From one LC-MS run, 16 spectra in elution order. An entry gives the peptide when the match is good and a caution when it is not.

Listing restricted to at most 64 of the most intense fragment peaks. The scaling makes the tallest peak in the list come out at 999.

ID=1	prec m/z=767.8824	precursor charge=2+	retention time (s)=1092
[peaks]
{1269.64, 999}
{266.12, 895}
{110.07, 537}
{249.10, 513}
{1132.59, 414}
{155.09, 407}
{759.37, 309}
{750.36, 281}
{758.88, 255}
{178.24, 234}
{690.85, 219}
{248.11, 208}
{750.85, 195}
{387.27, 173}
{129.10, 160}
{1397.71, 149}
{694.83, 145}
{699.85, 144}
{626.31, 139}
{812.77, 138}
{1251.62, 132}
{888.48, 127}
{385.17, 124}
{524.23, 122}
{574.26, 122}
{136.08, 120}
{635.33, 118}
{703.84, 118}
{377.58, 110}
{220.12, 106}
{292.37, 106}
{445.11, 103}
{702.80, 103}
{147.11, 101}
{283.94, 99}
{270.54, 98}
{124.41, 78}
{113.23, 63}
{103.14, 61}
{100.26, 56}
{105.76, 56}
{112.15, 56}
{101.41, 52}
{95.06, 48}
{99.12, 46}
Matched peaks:
Imm-H: 110.07
y1-H2O: 129.10
y1: 147.11
b2-H2O: 248.11
b2-NH3: 249.10
b2: 266.12
b3-H2O: 385.17
b8++: 524.23
y10-H2O++: 626.31
y10++: 635.33
y11-NH3++: 690.85
b11++: 694.83
precursor-H2O++: 758.88
precursor-NH3++: 759.37
y7: 888.48
y9: 1132.59
y10-H2O: 1251.62
y10: 1269.64
y11: 1397.71
Peptide candidates:
* HQHTE[Methyl]DREVLEK: very likely

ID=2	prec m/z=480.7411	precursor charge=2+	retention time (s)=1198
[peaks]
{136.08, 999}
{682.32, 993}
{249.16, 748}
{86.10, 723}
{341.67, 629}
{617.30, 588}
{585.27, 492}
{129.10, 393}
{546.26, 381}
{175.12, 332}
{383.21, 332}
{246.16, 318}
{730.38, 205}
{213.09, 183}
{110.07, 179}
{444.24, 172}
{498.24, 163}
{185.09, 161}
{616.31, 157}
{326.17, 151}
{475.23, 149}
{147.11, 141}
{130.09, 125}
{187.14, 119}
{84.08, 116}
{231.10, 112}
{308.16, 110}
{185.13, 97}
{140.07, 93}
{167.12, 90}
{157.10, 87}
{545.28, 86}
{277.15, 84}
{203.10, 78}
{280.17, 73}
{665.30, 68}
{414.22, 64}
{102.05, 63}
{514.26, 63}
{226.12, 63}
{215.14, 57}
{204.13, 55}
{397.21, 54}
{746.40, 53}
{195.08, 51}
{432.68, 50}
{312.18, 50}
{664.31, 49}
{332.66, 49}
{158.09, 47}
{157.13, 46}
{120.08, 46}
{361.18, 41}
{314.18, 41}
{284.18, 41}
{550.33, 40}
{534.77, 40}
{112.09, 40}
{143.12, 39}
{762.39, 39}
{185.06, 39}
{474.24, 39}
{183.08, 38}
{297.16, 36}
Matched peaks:
Imm-L/I: 86.10
a1: 102.05
Imm-R-NH3: 112.09
y1-NH3: 158.09
y1: 175.12
a2: 203.10
b2-H2O: 213.09
b2: 231.10
y2: 246.16
b3-H2O: 326.17
y3: 361.18
b4-H2O: 397.21
y4: 475.23
y5: 546.26
y6: 617.30
y7: 730.38
Peptide candidates:
* ETIAANN[Deamidated]AR: very likely

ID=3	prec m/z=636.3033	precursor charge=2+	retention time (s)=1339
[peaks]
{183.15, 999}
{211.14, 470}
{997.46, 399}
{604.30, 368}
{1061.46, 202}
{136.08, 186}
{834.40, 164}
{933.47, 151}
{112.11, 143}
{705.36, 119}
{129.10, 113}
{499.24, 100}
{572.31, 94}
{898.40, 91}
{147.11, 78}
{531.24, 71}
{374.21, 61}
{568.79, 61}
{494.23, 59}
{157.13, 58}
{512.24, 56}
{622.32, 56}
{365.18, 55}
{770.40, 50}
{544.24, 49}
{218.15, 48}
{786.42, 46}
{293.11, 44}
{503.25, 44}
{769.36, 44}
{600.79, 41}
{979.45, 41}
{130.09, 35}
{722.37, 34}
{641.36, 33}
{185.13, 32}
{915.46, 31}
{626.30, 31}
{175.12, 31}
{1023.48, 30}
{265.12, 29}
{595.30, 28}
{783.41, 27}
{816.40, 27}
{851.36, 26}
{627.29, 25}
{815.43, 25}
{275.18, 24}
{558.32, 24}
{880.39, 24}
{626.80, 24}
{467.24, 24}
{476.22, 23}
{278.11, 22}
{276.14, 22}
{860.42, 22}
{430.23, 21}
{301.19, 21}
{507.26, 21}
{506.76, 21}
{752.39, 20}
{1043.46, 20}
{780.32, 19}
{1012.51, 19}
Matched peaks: -
Peptide candidates: none found

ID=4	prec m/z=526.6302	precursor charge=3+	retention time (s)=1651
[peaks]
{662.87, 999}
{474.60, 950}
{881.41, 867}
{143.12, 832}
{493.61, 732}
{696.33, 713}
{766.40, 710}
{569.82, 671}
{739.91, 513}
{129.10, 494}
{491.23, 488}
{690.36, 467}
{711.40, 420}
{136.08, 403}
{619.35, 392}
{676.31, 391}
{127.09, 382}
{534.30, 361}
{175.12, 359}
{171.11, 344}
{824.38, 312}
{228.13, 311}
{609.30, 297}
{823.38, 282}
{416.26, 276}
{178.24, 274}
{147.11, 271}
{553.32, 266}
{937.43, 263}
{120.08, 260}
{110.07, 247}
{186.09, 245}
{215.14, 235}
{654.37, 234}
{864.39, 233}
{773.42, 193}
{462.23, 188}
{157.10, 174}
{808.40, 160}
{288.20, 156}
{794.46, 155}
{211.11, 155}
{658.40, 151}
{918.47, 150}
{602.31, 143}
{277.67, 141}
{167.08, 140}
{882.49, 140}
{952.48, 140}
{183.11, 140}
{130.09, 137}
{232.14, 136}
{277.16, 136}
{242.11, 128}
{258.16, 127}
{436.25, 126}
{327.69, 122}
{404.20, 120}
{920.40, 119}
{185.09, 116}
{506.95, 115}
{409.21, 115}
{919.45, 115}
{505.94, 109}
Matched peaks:
Imm-H: 110.07
a2: 129.10
b2: 157.10
y1: 175.12
internal GPS: 242.11
y5++: 277.16
y2: 288.20
y6++: 327.69
y4: 416.26
y13+++: 474.60
y14+++: 493.61
y9++: 534.30
y5: 553.32
y10++: 569.82
y11++: 619.35
y6: 654.37
y12++: 662.87
y13++: 711.40
y14++: 739.91
Peptide candidates:
* VGPSVAK[Carbamidomethyl]DITHGAIR: likely

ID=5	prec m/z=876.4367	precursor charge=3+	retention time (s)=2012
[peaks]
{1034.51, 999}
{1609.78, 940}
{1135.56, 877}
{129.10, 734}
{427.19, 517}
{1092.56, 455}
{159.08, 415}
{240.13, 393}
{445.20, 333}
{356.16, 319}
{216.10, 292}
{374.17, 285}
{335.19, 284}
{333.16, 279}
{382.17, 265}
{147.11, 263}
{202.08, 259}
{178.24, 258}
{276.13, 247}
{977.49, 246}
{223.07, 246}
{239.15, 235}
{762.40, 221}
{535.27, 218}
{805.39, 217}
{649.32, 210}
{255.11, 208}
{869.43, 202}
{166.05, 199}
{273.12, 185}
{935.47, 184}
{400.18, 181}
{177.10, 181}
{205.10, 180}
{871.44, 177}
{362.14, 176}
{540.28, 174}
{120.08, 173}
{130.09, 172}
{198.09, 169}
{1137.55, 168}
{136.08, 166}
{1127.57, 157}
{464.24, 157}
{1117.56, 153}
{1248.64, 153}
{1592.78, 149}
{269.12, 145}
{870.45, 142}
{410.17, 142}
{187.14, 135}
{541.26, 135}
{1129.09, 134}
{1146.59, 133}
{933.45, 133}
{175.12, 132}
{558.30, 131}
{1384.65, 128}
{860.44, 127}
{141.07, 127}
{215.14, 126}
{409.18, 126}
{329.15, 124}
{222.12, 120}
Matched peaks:
Imm-F: 120.08
y1-H2O: 129.10
y1-NH3: 130.09
b2-H2O: 141.07
y1: 147.11
b2: 159.08
internal GF-CO: 177.10
internal TI-CO: 187.14
internal TN-H2O: 198.09
internal GF: 205.10
internal TI: 215.14
internal TN: 216.10
b3-H2O: 255.11
b3: 273.12
internal FQ: 276.13
internal GFQ: 333.16
y3: 335.19
b4-H2O: 356.16
internal PM[Dioxidation]T: 362.14
b4: 374.17
b5-H2O: 427.19
b5: 445.20
y4: 464.24
y5: 535.27
b6-H2O: 540.28
b6-NH3: 541.26
y6: 649.32
y7: 762.40
y16++: 805.39
y17-H2O++: 860.44
y17++: 869.43
b19++: 933.45
y10: 977.49
y11: 1034.51
y12-H2O: 1117.56
y22++: 1127.57
y12: 1135.56
y13: 1248.64
y16: 1609.78
Peptide candidates:
* GTNTAIGFQKPM[Dioxidation]TITGGGTLNAESTK: very likely

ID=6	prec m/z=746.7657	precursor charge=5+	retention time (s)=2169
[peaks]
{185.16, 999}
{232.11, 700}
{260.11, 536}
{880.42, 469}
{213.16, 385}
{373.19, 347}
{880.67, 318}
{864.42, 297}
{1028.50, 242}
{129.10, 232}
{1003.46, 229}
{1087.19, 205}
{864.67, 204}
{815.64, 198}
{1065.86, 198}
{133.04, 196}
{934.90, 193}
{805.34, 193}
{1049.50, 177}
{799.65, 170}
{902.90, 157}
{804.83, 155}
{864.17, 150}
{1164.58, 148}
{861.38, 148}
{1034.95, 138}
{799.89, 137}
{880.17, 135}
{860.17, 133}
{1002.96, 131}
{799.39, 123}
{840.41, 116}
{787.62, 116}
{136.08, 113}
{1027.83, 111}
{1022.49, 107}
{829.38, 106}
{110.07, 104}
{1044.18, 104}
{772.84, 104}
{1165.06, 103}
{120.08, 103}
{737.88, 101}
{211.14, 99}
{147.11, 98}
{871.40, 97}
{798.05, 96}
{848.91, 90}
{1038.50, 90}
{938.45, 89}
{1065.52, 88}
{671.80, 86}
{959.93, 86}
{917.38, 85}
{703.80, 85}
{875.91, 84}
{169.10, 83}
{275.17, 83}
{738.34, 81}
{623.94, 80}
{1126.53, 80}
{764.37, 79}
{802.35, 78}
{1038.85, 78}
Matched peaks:
Imm-H: 110.07
y1-H2O: 129.10
Imm-C(cam): 133.04
y1: 147.11
a2: 185.16
b2: 213.16
y3: 275.17
b3: 373.19
y21+++: 798.05
y7: 802.35
y16-CH4SO++: 902.90
y8: 917.38
y16++: 934.90
b27+++: 1022.49
y18++: 1034.95
b28+++: 1065.52
b28+++ isotope: 1065.86
y10-H2O: 1126.53
Peptide candidates:
* LVC[Carbamidomethyl]VLGSTHENKPLLSIMLSDDM[Dioxidation]VKDHEM[Oxidation]NAGK: long shot
* LVC[Carbamidomethyl]VLGSTHENKPLLSIM[Oxidation]LSDDM[Dioxidation]VKDHEMNAGK: long shot
* LVC[Carbamidomethyl]VLGSTHENKPLLSIM[Oxidation]LSDDMVKDHEM[Dioxidation]NAGK: long shot
These differ only in where the modification sits.

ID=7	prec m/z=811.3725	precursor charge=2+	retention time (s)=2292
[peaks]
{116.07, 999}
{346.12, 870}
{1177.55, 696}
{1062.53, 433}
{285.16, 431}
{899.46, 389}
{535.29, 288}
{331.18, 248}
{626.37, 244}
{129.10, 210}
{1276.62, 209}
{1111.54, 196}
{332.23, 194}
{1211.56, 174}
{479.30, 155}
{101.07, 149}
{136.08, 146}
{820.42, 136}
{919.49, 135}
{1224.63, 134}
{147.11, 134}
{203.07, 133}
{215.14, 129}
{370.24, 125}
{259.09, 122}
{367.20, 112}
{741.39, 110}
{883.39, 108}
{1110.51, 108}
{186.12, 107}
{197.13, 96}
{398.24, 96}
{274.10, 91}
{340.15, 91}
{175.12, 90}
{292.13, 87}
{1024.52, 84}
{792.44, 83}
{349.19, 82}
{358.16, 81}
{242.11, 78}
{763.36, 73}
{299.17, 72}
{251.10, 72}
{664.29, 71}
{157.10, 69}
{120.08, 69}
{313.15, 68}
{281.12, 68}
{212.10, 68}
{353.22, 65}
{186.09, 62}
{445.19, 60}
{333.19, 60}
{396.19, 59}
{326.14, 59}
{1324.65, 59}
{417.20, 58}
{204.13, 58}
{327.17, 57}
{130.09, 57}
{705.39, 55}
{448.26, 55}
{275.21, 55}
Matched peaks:
Imm-F: 120.08
y1-H2O: 129.10
y1-NH3: 130.09
Imm-Y: 136.08
y1: 147.11
b2: 203.07
internal SAD: 274.10
y2: 275.21
y3: 332.23
internal FGK: 333.19
internal DE[Methyl]V-H2O: 340.15
b3: 346.12
internal DE[Methyl]V: 358.16
a4: 417.20
b4: 445.19
y4: 479.30
y5: 626.37
y6: 741.39
y8: 899.46
y9: 1062.53
y10: 1177.55
y11: 1276.62
Peptide candidates:
* SDE[Methyl]VDYSADFFGKK: very likely

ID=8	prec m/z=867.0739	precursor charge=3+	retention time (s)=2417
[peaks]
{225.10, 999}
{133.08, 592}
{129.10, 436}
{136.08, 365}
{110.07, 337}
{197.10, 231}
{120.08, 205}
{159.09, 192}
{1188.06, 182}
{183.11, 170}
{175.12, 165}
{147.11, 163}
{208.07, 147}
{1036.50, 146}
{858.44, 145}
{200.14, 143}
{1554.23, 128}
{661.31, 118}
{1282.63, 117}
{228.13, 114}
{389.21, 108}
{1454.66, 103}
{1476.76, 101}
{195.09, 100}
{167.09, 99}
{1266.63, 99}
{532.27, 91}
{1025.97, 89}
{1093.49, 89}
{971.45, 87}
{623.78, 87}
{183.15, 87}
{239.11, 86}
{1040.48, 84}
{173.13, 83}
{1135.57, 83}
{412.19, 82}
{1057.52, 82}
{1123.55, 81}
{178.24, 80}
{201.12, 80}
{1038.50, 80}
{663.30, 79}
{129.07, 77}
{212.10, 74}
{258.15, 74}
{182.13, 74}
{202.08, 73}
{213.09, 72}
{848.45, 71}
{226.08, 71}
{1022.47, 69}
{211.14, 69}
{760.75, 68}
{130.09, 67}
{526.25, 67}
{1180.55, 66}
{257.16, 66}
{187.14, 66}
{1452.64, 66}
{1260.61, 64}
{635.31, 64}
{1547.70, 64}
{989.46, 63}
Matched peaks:
Imm-H: 110.07
Imm-F: 120.08
y1-H2O: 129.10
y1-NH3: 130.09
y1: 147.11
a2: 197.10
b2: 225.10
y2-H2O: 257.16
y2-NH3: 258.15
y3: 389.21
internal PLDAE: 526.25
y4: 532.27
b12++: 623.78
y5: 661.31
b19-NH3++: 1025.97
y8: 1036.50
y9: 1135.57
y21++: 1188.06
y10: 1282.63
Peptide candidates:
* SHPLDAEHTSNGAFVDLFEE[Methyl]NQK: long shot

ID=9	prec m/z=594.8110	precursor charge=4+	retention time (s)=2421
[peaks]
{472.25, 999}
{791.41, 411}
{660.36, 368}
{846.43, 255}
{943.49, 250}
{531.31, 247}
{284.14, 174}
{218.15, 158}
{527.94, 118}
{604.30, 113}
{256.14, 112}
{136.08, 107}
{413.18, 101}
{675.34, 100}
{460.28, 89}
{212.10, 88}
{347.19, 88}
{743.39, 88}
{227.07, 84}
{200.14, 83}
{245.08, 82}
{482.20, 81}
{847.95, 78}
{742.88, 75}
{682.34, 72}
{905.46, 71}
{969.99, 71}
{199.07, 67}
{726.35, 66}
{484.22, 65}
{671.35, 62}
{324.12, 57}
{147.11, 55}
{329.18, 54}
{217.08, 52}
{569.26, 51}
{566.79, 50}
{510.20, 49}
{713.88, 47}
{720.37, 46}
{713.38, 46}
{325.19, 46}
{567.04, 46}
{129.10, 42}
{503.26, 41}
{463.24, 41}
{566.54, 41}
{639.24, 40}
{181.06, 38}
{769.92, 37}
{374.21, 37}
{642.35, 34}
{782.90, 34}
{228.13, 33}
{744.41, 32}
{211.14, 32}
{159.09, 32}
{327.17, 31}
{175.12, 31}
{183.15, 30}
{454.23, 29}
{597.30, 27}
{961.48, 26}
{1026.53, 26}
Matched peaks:
Imm-Y: 136.08
y1: 175.12
a2: 183.15
b2: 211.14
b3: 325.19
y3: 374.21
internal PNLE: 454.23
y4: 503.26
y13+++: 527.94
y19++++: 566.54
y19++++ isotope: 566.79
y19++++ 2nd isotope: 567.04
internal PNLED: 569.26
y5: 604.30
y11++: 671.35
y6: 675.34
b6: 682.34
y12++: 742.88
y12++ isotope: 743.39
internal PE[Methyl]IRPH: 744.41
b13++: 769.92
y13-NH3++: 782.90
y13++: 791.41
y14++: 847.95
y15++: 905.46
y16-NH3++: 961.48
y16++: 969.99
y17++: 1026.53
Peptide candidates:
* LPNLEDLPE[Methyl]IRPHYATEAQR: very likely

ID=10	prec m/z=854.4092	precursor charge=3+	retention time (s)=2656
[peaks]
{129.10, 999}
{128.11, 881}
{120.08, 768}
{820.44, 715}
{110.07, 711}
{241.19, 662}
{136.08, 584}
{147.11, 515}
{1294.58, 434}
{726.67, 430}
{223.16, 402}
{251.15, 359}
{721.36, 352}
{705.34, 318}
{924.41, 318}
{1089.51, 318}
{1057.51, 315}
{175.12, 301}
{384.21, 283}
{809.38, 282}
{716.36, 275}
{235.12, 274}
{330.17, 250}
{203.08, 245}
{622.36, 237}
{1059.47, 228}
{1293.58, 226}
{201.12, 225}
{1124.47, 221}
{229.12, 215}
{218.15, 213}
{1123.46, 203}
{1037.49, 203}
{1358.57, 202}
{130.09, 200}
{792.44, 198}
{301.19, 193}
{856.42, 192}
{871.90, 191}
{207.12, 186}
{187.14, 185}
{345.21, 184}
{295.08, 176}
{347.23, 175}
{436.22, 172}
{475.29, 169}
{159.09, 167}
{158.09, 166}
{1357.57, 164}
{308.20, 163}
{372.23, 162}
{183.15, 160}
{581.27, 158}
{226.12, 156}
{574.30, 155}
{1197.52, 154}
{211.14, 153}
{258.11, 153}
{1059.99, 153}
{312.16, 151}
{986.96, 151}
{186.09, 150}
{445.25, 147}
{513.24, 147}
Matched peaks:
Imm-H: 110.07
Imm-Y: 136.08
y1-NH3: 158.09
y1: 175.12
a2: 201.12
b2: 229.12
b3-H2O: 312.16
b3: 330.17
y5: 581.27
y7: 809.38
y8: 924.41
y17-NH3++: 986.96
y9: 1037.49
y18++: 1059.99
Peptide candidates:
* IDTIEQ[Deamidated]GLKDLC[Carbamidomethyl]HIDVEGEGYR: very likely

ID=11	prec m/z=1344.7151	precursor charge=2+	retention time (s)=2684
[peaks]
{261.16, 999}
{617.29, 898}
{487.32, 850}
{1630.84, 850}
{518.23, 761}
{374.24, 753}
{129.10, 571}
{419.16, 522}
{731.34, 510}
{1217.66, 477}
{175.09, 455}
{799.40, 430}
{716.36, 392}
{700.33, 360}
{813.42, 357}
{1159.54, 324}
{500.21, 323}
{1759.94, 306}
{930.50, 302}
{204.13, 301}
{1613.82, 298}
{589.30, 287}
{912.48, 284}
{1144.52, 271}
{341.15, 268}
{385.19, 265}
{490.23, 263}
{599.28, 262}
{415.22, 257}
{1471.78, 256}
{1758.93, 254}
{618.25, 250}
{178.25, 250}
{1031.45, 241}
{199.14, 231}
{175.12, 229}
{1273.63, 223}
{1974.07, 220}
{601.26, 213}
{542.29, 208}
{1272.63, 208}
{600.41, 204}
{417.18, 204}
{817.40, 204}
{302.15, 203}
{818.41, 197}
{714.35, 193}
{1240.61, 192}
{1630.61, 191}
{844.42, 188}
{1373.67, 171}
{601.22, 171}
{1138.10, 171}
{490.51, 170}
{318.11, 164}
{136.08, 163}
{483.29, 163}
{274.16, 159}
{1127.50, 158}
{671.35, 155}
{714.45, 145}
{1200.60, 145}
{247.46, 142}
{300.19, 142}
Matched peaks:
y1-H2O: 129.10
Imm-Y: 136.08
b2: 199.14
y2: 204.13
y3: 261.16
internal W[Oxidation]V-CO: 274.16
b3: 300.19
internal W[Oxidation]V: 302.15
internal DW[Oxidation]: 318.11
internal PEN: 341.15
y4: 374.24
b4: 415.22
internal DW[Oxidation]V: 417.18
internal TDW[Oxidation]: 419.16
y5: 487.32
internal VTDW[Oxidation]: 518.23
a5: 589.30
b5-H2O: 599.28
y6: 600.41
b5: 617.29
internal PENYN: 618.25
y7: 714.45
b6: 716.36
internal PENYNI: 731.34
b7-H2O: 799.40
b8-H2O: 912.48
b8: 930.50
y11: 1217.66
b13: 1471.78
y15-NH3: 1613.82
y15: 1630.84
y16: 1758.93
y16 isotope: 1759.94
Peptide candidates:
* VVTDW[Oxidation]VTIKPNTTPENYNILIGGK: very likely

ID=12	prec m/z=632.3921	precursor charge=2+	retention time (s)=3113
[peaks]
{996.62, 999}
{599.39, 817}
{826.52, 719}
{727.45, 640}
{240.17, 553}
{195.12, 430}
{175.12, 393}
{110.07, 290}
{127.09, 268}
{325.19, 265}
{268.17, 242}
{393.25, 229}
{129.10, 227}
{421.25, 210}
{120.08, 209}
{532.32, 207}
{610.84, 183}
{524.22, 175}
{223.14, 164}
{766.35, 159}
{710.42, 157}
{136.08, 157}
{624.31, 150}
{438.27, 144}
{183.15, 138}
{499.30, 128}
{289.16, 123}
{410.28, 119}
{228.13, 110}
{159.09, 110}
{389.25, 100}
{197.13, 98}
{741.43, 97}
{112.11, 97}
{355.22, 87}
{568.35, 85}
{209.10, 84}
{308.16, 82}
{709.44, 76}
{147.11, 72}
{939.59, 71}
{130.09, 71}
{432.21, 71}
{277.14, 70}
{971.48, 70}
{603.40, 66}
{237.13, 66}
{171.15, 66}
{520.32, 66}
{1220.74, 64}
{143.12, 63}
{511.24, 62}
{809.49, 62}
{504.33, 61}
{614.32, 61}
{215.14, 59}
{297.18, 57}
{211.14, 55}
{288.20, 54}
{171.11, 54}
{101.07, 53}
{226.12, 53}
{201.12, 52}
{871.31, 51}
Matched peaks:
Imm-Q: 101.07
a1: 127.09
internal LG-CO: 143.12
internal LG: 171.11
y1: 175.12
internal PI-CO: 183.15
internal IT-H2O: 197.13
internal PI: 211.14
internal IT: 215.14
internal QP: 226.12
internal VQ: 228.13
a2: 240.17
b2: 268.17
y2: 288.20
b3-NH3: 308.16
b3: 325.19
y6-H2O++: 355.22
y3: 389.25
a4: 410.28
b4-NH3: 421.25
b4: 438.27
b5-NH3: 520.32
y5: 599.39
y6-H2O: 709.44
y6-NH3: 710.42
y6: 727.45
y7-NH3: 809.49
y7: 826.52
y8: 939.59
y9: 996.62
Peptide candidates:
* [Delta:H(2)C(2)]-QLGLVQPITLR: likely

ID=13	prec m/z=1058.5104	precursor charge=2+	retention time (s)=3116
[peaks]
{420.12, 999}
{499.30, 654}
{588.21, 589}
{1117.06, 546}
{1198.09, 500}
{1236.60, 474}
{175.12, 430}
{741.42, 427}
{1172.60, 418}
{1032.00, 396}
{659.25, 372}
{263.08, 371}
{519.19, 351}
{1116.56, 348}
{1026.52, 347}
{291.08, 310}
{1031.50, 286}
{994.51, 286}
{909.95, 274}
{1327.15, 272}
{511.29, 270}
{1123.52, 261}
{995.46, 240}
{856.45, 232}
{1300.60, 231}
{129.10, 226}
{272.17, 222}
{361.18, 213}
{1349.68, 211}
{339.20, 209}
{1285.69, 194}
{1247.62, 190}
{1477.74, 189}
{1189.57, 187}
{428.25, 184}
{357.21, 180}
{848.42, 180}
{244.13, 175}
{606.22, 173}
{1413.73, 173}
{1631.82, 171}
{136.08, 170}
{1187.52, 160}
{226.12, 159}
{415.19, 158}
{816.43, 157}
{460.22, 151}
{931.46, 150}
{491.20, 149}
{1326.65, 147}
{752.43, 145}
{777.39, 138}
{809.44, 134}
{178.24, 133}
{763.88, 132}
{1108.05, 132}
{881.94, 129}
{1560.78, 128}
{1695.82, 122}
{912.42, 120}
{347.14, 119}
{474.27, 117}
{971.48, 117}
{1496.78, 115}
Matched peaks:
Imm-Y: 136.08
y1: 175.12
b2-H2O: 226.12
b2: 244.13
b3-H2O: 339.20
b3: 357.21
y3: 361.18
b4: 428.25
y4: 474.27
b5-CH4SO: 511.29
b7-CH4SO: 752.43
b7: 816.43
precursor-CH4SO++: 1026.52
y10: 1187.52
y11: 1300.60
y15-CH4SO: 1695.82
Peptide candidates:
* DKLAM[Oxidation]QIIQM[Dioxidation]AGMYLGER: long shot
* DKLAM[Oxidation]QIIQMAGM[Dioxidation]YLGER: long shot
These differ only in where the modification sits.

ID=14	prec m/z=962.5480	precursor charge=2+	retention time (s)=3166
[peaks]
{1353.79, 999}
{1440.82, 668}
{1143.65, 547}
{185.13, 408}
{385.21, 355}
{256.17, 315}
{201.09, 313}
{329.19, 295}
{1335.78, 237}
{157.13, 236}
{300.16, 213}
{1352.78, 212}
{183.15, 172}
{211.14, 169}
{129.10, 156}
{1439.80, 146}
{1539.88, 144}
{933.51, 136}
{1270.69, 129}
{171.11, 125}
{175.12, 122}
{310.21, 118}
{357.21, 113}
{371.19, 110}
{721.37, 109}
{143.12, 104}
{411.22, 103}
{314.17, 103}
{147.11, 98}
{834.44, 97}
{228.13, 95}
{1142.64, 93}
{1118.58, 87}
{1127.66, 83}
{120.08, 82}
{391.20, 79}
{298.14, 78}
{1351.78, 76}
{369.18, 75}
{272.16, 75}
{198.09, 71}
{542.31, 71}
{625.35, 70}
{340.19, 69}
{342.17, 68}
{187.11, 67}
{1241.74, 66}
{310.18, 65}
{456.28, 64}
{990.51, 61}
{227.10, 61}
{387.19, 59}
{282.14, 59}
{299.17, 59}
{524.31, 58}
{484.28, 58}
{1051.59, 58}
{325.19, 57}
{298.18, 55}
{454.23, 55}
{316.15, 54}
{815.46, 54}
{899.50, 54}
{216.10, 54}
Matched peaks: -
Peptide candidates: unidentified

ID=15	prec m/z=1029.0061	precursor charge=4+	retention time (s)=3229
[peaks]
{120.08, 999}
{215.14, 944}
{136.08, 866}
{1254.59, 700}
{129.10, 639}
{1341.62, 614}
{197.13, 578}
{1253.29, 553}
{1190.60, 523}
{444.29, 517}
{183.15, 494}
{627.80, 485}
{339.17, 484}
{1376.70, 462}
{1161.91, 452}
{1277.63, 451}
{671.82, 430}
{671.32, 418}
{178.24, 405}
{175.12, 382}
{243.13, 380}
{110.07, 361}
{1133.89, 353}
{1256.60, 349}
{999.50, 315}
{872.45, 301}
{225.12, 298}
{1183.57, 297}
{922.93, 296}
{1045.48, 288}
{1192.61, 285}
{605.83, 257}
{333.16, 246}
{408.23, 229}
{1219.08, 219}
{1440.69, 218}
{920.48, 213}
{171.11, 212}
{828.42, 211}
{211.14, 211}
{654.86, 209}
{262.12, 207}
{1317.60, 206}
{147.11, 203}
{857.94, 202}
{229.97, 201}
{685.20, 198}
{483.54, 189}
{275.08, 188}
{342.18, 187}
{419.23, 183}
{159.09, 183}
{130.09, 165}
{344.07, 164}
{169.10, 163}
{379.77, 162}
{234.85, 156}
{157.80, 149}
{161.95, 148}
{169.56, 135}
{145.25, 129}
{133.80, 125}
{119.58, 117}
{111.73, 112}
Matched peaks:
Imm-H: 110.07
Imm-F: 120.08
y1: 175.12
a2: 215.14
b2-H2O: 225.12
b2: 243.13
b3-H2O: 339.17
y4: 444.29
y11++: 627.80
y12++: 671.32
y12++ isotope: 671.82
y8-CH4SO: 828.42
y17++: 922.93
y30+++: 1133.89
y11-CH4SO: 1190.60
y11: 1254.59
y12-CH4SO: 1277.63
y12: 1341.62
y13-CH4SO: 1376.70
y13: 1440.69
Peptide candidates:
* EINPLFEN[Deamidated]NQRPIVFVIDEGEAFVSPQHDM[Oxidation]ADVAVR: long shot
* EINPLFENN[Deamidated]QRPIVFVIDEGEAFVSPQHDM[Oxidation]ADVAVR: long shot
* EINPLFENNQ[Deamidated]RPIVFVIDEGEAFVSPQHDM[Oxidation]ADVAVR: long shot

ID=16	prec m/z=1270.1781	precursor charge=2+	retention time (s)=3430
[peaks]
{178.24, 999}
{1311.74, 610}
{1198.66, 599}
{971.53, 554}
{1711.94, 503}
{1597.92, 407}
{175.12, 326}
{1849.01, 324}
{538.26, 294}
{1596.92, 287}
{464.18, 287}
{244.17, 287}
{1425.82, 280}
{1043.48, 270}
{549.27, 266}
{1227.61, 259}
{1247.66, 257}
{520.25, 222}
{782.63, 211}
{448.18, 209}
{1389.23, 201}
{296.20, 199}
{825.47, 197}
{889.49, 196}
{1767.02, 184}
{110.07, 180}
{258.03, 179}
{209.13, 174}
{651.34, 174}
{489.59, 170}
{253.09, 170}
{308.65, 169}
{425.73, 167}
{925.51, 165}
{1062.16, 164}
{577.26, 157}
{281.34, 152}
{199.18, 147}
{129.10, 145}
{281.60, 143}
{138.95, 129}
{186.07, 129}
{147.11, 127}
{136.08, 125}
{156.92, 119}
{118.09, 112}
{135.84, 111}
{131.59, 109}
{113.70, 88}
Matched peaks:
Imm-H: 110.07
Imm-Y: 136.08
y1: 175.12
internal PVV: 296.20
b4: 464.18
a5: 549.27
b5: 577.26
y8: 971.53
b9: 1043.48
y10: 1198.66
b11: 1227.61
y11: 1311.74
y14: 1596.92
y14 isotope: 1597.92
y15: 1711.94
y16: 1849.01
Peptide candidates:
* AYDNIIHDTAILNLPVVLC[Carbamidomethyl]LDR picked at isotope +1: very likely

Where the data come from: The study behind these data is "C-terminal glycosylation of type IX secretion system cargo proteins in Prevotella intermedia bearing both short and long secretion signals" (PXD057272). The sample was prepared from Prevotella intermedia ATCC 25611 = DSM 20706. Anaerobic culture 24 h; membrane, vesicle and culture fluid fractions; partial TFMS deglycosylation; SDS-PAGE into 12 gel segments, in-gel trypsin digestion; nanoLC-MS/MS on Orbitrap Fusion Lumos with FAIMS (-25/-45 V), HCD and targeted CID. Recorded for this sample: strain: ATCC 25611; medium: brain-heart infusion and tryptic soy broth with hemin, vitamin K and cysteine; time: 24 h growth. The digestion used trypsin. Data acquired on Orbitrap Fusion Lumos.